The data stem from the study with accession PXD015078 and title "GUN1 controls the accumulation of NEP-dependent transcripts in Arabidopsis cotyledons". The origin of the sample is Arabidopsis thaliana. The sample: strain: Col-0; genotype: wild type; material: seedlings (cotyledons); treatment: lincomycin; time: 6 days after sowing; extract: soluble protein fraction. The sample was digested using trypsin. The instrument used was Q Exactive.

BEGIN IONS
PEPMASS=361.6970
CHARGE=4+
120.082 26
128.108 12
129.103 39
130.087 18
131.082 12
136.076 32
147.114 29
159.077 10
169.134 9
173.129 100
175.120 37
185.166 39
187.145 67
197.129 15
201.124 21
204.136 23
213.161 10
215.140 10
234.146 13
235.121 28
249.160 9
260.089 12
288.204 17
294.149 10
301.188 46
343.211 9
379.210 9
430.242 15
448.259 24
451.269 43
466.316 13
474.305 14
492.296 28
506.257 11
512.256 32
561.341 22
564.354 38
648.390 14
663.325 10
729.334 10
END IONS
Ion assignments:
147.114	y1 +K
204.136	y2 +G
301.188	y3 +P
648.390	y6 +PHL
201.124	b2 +TV
129.103	y1-18
130.087	y1-17
506.257	y9-18^2+
173.129	a2
Top hit: TVTIEDHPHLPGK
Reliability: strong, 90%
Modified residues: none
Elemental formula: C64H102N18O20
Theoretical neutral mass: 1442.7518 Da
Intensity explained: 32%
Backbone bonds with an ion: 5 of 12
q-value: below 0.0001